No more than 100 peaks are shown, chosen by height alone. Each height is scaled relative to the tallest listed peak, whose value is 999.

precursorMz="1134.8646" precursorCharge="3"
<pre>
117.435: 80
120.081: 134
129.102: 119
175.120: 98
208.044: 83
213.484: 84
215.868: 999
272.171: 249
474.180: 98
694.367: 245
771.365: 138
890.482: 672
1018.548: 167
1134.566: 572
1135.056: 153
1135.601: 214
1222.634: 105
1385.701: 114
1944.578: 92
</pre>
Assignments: imm(F) = 120.081; y1 = 175.120; y2 = 272.171; y5 = 694.367; b7 = 771.365; y7 = 890.482; y8 = 1018.548; y10 = 1222.634
Best candidate: DIGRDVDVESSSATLM(+15.99)ETEEGFQPVFFQPR 60%
Observed mass: 3401.572 Da

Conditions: Taxonomy: Brachypodium distachyon. Conditions of this sample: material: leaf; health: healthy; extract: co-immunoprecipitation eluate, in-gel trypsin digest. Digestion of the proteins employed trypsin. The experiment used Q Exactive HF as its mass spectrometer. Note that fragments of known charge are reported as if singly charged.